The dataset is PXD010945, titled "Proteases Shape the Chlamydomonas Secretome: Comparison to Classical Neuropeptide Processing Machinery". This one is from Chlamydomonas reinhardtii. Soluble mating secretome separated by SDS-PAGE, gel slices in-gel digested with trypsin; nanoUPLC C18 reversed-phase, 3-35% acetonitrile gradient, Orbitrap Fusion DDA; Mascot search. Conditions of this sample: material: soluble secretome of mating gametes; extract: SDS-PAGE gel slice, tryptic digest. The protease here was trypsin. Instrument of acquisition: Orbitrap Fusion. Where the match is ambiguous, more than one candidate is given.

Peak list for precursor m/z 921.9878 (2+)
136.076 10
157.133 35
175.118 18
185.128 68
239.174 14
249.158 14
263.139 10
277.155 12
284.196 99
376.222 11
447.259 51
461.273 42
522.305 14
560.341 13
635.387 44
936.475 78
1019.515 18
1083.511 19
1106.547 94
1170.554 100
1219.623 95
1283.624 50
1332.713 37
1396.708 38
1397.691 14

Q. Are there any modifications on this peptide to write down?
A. Yes, it has oxidation on M8.

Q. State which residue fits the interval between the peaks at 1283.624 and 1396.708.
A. Taking the difference yields 113.084, in agreement with leucine or isoleucine (L/I), residue mass 113.084.

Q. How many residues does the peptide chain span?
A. Residue count: 16.

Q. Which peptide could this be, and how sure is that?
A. ALVYLLSM(+15.99)GEDIAYLR
Estimated probability: 99%

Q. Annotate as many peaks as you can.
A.
y1	175.118
y4	522.305
y5	635.387
y8	936.475
y9	1083.511
y11	1283.624
y12	1396.708
b2	185.128
b3	284.196
b4	447.259
b5	560.341
y9-CH4SO	1019.515
y10-CH4SO	1106.547
y11-CH4SO	1219.623
y12-CH4SO	1332.713
a2	157.133
int. YL-CO	249.158
int. VY	263.139
int. YL	277.155
int. LVY	376.222
int. IAYL	461.273
imm. Y	136.076